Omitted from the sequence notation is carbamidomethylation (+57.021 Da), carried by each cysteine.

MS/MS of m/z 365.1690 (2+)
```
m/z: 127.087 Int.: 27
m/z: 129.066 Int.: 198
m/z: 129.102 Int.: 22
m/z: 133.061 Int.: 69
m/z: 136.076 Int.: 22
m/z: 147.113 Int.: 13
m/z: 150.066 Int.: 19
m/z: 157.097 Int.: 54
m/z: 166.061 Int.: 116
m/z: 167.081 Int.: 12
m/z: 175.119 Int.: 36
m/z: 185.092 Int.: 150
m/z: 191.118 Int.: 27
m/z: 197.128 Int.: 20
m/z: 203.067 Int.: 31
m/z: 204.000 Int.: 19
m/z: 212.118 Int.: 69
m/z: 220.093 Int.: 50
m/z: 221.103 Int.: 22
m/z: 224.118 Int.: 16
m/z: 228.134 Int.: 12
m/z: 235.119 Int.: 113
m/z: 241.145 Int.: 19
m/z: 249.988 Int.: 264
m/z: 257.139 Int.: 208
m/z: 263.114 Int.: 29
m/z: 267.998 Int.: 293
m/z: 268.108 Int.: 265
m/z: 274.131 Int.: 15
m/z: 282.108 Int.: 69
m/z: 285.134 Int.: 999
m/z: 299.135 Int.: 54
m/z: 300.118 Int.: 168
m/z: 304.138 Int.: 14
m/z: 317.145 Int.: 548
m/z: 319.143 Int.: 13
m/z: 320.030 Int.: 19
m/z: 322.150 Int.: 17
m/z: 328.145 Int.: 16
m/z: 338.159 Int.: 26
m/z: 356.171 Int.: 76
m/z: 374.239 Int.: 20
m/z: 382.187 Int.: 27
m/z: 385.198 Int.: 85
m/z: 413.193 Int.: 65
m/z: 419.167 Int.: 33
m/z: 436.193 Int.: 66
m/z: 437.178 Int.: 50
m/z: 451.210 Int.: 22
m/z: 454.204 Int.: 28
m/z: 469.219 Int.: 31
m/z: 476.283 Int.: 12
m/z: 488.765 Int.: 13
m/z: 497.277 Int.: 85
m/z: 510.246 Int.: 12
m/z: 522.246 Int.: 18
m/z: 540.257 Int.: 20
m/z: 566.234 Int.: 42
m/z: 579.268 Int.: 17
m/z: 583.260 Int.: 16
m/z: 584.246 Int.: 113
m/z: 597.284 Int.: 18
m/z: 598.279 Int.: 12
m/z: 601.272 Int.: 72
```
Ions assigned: [(129.066, "b2"), (133.061, "y1"), (203.067, "y2-NH3"), (220.093, "y2"), (299.135, "y3-H2O"), (300.118, "y3-NH3"), (304.138, "int(HPS-H2O)"), (317.145, "y3"), (322.150, "int(HPS)"), (328.145, "y6-NH3 2+"), (356.171, "int(AFH)"), (382.187, "int(FHP)"), (385.198, "a4"), (413.193, "b4"), (436.193, "y4-H2O"), (437.178, "y4-NH3"), (454.204, "y4"), (469.219, "int(FHPS)"), (510.246, "b5"), (579.268, "b6-H2O"), (583.260, "y5-H2O"), (584.246, "y5-NH3"), (601.272, "y5")]
Interpretation: GAFHPSN
Confidence in the match: secure, 99%
Modifications: none | Molecular formula: C32H44N10O10 | Calculated mass: 728.3242 Da | Mass error: -1.0 ppm | Explained intensity: 36% | Bond coverage: 5 of 6 | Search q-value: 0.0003 | Source protein: Beta-crystallin B2 (CRYBB2, P43320) | Protein's organism: Homo sapiens | Precursor neutral mass: 728.323 Da

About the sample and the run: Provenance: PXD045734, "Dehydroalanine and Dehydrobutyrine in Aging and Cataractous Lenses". The sample under study is from Homo sapiens. Lens regions homogenized and split into water-soluble, urea-soluble and urea-insoluble fractions; reduced, alkylated, trypsin-digested, STAGE-tip cleaned; nanoLC C18 90-min gradient, Q Exactive Plus, data-dependent HCD MS/MS. Digestion of the proteins employed trypsin. Fragmented using HCD.